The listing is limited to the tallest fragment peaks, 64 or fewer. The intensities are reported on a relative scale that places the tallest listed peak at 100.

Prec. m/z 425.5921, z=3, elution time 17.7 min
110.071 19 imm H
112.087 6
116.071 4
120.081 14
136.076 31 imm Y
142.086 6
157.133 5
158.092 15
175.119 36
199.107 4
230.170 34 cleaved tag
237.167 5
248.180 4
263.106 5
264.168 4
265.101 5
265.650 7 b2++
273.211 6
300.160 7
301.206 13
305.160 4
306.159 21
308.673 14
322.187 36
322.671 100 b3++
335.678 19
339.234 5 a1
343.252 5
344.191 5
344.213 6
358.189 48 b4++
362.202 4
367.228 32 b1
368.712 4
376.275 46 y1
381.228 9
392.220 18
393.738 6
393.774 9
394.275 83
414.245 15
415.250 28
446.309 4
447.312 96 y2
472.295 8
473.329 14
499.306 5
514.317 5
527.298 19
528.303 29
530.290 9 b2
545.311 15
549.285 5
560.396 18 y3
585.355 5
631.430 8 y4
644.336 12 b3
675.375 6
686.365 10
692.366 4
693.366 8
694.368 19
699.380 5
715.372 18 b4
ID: [+229.1629]-HYNALAK[+229.1629], high, 99%
Modified residues: a TMT 6/10/11-plex tag on the N-terminus and a TMT 6/10/11-plex tag on K7
Chemical formula: C53[13C]8H97N13[15N]2O14
Calculated monoisotopic mass: 1273.7549 Da
Intensity explained: 45%
Bonds covered: 6 of 6
Source protein: Lactate utilization protein (DQK91_10510, A0A6P1ZIQ6)
Position in protein: 80-86
Taxon: Oceanidesulfovibrio marinus

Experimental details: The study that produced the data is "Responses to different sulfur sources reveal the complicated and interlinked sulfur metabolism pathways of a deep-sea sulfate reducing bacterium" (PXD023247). Species of origin: Oceanidesulfovibrio marinus. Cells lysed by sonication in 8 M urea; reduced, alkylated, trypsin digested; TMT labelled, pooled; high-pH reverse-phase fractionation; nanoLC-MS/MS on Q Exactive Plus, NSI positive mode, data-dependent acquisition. Experimental condition: run type: fraction series; strain: CS1; material: cells. Peptides were produced with trypsin as the protease. The mass spectrometer used was Q Exactive Plus, with HCD as the fragmentation method.